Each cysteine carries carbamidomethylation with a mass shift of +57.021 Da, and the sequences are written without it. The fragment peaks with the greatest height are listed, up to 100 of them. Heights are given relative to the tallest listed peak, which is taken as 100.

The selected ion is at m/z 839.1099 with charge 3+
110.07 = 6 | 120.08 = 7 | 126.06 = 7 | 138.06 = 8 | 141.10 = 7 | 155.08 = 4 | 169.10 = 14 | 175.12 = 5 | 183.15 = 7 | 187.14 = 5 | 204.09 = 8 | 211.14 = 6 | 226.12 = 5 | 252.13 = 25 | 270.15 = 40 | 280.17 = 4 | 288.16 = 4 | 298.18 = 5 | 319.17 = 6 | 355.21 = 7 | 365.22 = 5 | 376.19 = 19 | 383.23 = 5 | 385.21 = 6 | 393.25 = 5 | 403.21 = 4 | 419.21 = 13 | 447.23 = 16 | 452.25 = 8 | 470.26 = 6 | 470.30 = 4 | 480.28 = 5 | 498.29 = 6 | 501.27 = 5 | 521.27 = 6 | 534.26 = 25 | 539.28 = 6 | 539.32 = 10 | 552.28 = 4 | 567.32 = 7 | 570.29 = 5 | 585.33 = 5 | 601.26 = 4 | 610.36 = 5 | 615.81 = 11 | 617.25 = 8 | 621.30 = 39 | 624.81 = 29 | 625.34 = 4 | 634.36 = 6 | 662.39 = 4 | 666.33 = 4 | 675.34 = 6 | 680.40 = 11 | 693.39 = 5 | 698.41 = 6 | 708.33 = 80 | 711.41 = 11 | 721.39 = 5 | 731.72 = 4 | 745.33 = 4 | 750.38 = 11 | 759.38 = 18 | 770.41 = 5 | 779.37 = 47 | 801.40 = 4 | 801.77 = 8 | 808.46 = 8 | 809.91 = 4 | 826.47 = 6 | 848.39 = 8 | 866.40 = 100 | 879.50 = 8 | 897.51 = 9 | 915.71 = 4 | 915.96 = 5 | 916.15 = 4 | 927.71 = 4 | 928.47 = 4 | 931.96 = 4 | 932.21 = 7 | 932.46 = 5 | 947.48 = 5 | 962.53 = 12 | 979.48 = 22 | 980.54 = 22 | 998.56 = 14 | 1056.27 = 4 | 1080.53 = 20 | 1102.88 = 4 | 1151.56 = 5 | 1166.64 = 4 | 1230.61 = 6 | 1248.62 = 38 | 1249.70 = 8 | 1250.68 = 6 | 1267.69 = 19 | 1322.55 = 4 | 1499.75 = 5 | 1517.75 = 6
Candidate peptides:
* SSLPISLQATPATPATLSASSSAGGSR, 99%
PTMs: none; Error: +6.1 ppm; Organism: Homo sapiens; Measured neutral mass: 2514.308 Da; Order not fixed by the main ion series: S1-L3, P11-A12, G25-S26
Assignments: {"141.10": "internal PA-CO", "169.10": "internal PA", "175.12": "y1", "183.15": "internal LP-CO", "211.14": "internal LP", "270.15": "b3-H2O", "280.17": "internal SLP-H2O", "288.16": "b3", "298.18": "internal SLP", "319.17": "y3", "376.19": "y4", "383.23": "internal PATL", "385.21": "b4", "447.23": "y5", "470.26": "internal PATLS", "470.30": "a5", "480.28": "b5-H2O", "498.29": "b5", "534.26": "y6", "539.28": "internal PATPAT", "539.32": "internal PISLQ", "567.32": "b6-H2O", "585.33": "b6", "610.36": "internal PISLQA", "615.81": "y14-H2O++", "621.30": "y7", "624.81": "y14++", "666.33": "y15-H2O++", "675.34": "y15++", "680.40": "b7-H2O", "698.41": "b7", "708.33": "y8", "750.38": "y17-H2O++", "759.38": "y17++", "779.37": "y9", "801.40": "y18-NH3++", "808.46": "b8-H2O", "809.91": "y18++", "826.47": "b8", "848.39": "y10-H2O", "866.40": "y10", "879.50": "b9-H2O", "897.51": "b9", "979.48": "y11", "980.54": "b10-H2O", "998.56": "b10", "1080.53": "y12", "1151.56": "y13", "1166.64": "b12", "1230.61": "y14-H2O", "1248.62": "y14", "1267.69": "b13", "1499.75": "y17-H2O", "1517.75": "y17"}

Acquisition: The analysed material came from Homo sapiens. Conditions of this sample: strain: U2OS; material: cells; method: Q Exactive HF; fraction: F6. Cleavage enzyme: trypsin. For these spectra the fragmentation method was HCD.